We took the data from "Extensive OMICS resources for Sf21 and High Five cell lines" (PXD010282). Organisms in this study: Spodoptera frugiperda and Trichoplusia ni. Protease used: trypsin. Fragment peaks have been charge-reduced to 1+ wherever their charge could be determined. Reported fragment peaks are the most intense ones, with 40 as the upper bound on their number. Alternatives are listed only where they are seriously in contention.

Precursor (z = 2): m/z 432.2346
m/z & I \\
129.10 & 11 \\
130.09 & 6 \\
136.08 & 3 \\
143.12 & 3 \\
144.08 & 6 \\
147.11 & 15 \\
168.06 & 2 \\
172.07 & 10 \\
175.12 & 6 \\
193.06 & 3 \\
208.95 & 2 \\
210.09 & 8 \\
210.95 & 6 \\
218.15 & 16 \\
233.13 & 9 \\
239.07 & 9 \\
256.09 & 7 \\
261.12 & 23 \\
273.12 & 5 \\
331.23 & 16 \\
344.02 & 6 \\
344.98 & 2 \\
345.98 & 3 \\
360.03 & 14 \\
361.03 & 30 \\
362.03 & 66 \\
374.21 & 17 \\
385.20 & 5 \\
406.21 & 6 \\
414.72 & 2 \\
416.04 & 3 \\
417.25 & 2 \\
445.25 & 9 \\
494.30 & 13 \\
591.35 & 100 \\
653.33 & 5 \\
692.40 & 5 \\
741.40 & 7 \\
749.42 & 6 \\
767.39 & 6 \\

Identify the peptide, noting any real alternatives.
1. NGTPYLAK 99%

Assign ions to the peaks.
147.11: y1 +K, 218.15: y2 +A, 331.23: y3 +L, 494.30: y4 +Y, 591.35: y5 +P, 692.40: y6 +T, 749.42: y7 +G, 172.07: b2 +NG, 273.12: b3 +T, 129.10: y1-H2O, 130.09: y1-NH3, 256.09: b3-NH3, 144.08: a2, 233.13: internal PY-CO, 261.12: internal PY, 374.21: internal PYL, 445.25: internal PYLA, 136.08: Imm-Y